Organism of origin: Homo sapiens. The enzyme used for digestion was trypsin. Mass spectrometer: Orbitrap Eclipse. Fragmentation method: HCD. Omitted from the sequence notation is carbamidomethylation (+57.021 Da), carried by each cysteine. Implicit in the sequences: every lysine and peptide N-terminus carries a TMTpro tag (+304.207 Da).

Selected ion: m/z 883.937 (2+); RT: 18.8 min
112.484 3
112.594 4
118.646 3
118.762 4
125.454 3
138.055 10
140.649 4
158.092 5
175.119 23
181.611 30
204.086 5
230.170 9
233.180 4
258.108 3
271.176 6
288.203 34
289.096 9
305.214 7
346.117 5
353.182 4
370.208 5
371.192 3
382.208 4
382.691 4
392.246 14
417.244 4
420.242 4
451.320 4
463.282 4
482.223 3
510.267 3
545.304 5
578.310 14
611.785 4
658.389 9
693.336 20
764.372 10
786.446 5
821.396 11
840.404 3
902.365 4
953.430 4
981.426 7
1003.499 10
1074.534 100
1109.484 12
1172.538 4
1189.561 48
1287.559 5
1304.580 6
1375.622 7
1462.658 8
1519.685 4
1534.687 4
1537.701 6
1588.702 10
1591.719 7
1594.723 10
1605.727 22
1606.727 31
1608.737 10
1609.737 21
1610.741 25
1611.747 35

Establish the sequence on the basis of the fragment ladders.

The precursor ion at m/z 883.937 carries charge 2+, so its neutral mass is 1765.859 Da.

y-ion series, C-terminus onward, starting at 19.018 (water plus a proton):
y1 175.119: +156.101 = R
y2 288.203: +113.084 = L/I
y3 417.244: +129.041 = E
y4 545.304: +128.060 = Q
y5 658.389: +113.085 = L/I
y6 786.446: +128.057 = Q
y8 1003.499: +217.053 = maybe C(+57.02) + G; order not shown
y9 1074.534: +71.035 = A
y10 1189.561: +115.027 = D
y11 1304.580: +115.019 = D
y12 1375.622: +71.042 = A
Remainder from the last y ion to MH+: 391.24 = S with the terminal +304.21

Stepping through the b ions from the N-terminus, beginning from a proton (1.007):
b1 392.246: +391.239 = S with the terminal +304.21
b2 463.282: +71.036 = A
b3 578.310: +115.028 = D
b4 693.336: +115.026 = D
b5 764.372: +71.036 = A
b6 821.396: +57.024 = G
b7 981.426: +160.030 = C(+57.02)
b8 1109.484: +128.058 = Q

Peptide match SADDAGCQLQELR; calc. mass 1765.859 Da. Telling L from I takes more than these masses.

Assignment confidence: 0.99
Peak assignments: 1074.53 -> y9+, 1189.56 -> y10+, 288.20 -> y2+, 175.12 -> y1+, 693.34 -> b4+, 392.25 -> b1+, 578.31 -> b3+, 1109.48 -> b8+, 821.40 -> b6+, 1003.50 -> y8+, 764.37 -> b5+, 289.10 -> int(CQ), 658.39 -> y5+, 305.21 -> intact tag, 1375.62 -> y12+, 981.43 -> b7+, 1304.58 -> y11+, 271.18 -> y2-NH3+, 545.30 -> y4+, 370.21 -> int(QLQ), 158.09 -> y1-NH3+, 786.45 -> y6+, 346.12 -> int(GCQ), 1287.56 -> y11-NH3+, 953.43 -> a7+, 1172.54 -> y10-NH3+, 353.18 -> int(LQE-H2O), 417.24 -> y3+, 463.28 -> b2+, 258.11 -> int(QE), 371.19 -> int(LQE)